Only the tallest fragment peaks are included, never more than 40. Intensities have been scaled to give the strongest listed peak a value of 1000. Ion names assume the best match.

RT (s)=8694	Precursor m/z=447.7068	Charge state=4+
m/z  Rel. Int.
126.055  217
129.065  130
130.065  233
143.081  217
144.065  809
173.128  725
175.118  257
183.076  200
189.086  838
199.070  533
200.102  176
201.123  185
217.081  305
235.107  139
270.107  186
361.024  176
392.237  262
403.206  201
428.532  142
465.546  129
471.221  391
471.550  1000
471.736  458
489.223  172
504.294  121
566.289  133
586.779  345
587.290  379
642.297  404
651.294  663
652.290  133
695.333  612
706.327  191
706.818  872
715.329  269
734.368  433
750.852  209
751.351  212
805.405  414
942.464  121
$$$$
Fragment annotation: 143.081 int AA | 175.118 y1 | 189.086 a2 | 199.070 b2-H2O | 200.102 int AQ | 217.081 b2 | 270.107 b3-H2O | 403.206 y6^2 | 471.736 y7^2 | 586.779 y9^2 | 642.297 y10-H2O^2 | 651.294 y10^2 | 706.327 y11-H2O^2 | 706.818 y11-NH3^2 | 715.329 y11^2 | 734.368 y5 | 750.852 y12^2 | 751.351 y12^2+i | 805.405 y6 | 942.464 y7
Best hit: DTAAQETEHAFAH(cam)FR [70%] / anything else [30%]
Precursor neutral mass: 1786.798 Da

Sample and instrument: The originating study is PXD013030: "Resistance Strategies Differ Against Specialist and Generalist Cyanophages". Conditions of this sample: organism: Synechococcus; treatment: cyanophage infection. Digestion was done with trypsin. Which instrument and fragmentation? Q Exactive and HCD.